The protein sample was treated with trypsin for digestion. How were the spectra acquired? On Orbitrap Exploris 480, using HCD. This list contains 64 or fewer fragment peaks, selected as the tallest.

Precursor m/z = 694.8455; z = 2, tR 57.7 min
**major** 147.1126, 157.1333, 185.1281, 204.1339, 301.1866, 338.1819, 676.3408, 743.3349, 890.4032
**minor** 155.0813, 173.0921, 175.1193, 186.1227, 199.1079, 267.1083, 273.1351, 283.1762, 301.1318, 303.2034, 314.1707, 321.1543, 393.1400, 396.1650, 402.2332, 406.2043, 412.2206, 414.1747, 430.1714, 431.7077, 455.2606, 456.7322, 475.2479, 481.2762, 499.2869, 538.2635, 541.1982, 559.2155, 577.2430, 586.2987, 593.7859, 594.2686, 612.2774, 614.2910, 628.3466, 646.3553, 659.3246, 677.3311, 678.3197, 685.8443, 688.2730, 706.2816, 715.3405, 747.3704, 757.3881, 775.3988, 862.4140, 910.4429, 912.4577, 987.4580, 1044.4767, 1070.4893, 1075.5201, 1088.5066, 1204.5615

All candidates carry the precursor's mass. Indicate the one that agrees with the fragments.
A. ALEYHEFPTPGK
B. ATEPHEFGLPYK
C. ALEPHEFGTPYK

Best fit: A

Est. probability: 0.99
Peak labels: y3 301.19 | a2 157.13 | y2 204.13 | b2 185.13 | b7 890.40 | b6 743.33 | y1 147.11 | y5 499.29 | b3 314.17 | internal-EYH 430.17 | y8 912.46 | b5 614.29 | a5 586.30 | y6 646.36 | b9-H2O 1070.49 | y8^2 456.73 | internal-HE 267.11 | y3-H2O 283.18 | y7 775.40 | y5-H2O 481.28 | y2-H2O 186.12 | internal-EYHE 559.22 | internal-HEF 414.17 | a7 862.41 | internal-PG 155.08 | y9 1075.52 | internal-YH 301.13 | a6 715.34 | b9 1088.51 | y10-NH3^2 594.27 | y10 1204.56 | y11^2 659.32 | y9^2 538.26 | y4 402.23 | y7-H2O 757.39 | internal-YHEF 577.24 | internal-HEF-H2O 396.17 | b8 987.46 | internal-YH-CO 273.14 | y6-H2O 628.35 | internal-PT 199.11 | precursor-H2O^2 685.84